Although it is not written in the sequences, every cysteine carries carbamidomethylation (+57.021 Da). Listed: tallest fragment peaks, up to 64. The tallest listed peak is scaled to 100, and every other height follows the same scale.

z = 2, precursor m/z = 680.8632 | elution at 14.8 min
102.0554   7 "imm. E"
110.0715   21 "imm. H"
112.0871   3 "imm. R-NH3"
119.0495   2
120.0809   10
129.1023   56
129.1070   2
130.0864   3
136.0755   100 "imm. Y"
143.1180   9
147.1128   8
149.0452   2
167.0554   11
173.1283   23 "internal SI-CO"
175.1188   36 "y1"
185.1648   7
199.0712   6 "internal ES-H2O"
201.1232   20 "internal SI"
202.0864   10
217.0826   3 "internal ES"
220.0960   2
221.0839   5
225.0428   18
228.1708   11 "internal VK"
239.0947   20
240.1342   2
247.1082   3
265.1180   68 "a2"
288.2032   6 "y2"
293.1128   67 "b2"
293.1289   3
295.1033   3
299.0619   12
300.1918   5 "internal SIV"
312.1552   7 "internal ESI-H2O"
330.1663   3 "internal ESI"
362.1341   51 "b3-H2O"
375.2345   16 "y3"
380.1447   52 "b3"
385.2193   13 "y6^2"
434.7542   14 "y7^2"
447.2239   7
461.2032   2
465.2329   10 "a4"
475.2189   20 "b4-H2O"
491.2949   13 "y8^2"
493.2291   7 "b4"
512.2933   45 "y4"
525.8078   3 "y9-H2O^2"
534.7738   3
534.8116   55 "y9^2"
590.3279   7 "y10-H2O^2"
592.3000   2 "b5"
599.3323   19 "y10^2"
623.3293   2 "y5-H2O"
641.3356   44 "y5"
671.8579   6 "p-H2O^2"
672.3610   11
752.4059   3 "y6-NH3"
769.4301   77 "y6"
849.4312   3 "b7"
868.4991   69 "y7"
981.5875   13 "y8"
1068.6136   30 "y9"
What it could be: {"YESIVKEHSIR": "99%"}
Formula: C60H97N17O19
Calculated monoisotopic mass: 1359.7147 Da
Precursor error: -2.1 ppm
Matched intensity: 82%
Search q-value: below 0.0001
From protein: Na(+)-translocating NADH-quinone reductase subunit F (nqrF, B6EIC8)
Residues: 200-210
Taxon: Aliivibrio salmonicida
Measured neutral mass: 1359.712 Da

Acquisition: Sample source (organism): Aliivibrio salmonicida LFI1238. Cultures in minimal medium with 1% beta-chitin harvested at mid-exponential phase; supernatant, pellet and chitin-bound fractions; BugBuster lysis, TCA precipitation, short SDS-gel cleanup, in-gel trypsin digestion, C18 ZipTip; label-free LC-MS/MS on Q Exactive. Digestion protease: trypsin. Tandem mass spectra were obtained on Q Exactive by means of HCD fragmentation.